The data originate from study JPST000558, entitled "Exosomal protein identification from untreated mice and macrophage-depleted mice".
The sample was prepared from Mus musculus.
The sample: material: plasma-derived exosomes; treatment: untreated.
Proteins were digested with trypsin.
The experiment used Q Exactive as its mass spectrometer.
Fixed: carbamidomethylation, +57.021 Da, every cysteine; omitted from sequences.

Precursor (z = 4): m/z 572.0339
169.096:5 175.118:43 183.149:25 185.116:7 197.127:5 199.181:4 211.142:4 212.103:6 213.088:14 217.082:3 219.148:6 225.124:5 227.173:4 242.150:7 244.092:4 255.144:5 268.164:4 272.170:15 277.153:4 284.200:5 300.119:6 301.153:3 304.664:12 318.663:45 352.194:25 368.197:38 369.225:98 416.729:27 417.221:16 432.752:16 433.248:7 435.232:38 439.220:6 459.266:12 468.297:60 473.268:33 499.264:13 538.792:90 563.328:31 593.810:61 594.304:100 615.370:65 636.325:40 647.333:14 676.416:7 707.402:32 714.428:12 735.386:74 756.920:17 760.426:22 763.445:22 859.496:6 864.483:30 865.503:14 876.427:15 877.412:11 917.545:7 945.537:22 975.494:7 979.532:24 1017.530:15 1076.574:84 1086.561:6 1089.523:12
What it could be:
1) GGETSEMYLIQPDTSIKPYR 0.90
PTMs: none
Error: +0.9 ppm
Bond coverage: 9 of 19
Protein: Fibrinogen beta chain (Fgb, Q8K0E8)
Observed mass: 2284.106 Da
Order not fixed by the main ion series: G1-E3, T4-Q11, P18-Y19
Ion assignments: 594.304 [y10-NH3++] | 538.792 [y9++] | 1076.574 [y9] | 593.810 [y10-H2O++] | 175.118 [y1] | 435.232 [y3] | 707.402 [y12-NH3++] | 563.328 [y4] | 864.483 [y7] | 979.532 [y8] | 763.445 [y6] | 417.221 [y3-H2O] | 432.752 [y7++] | 676.416 [y5] | 244.092 [b3]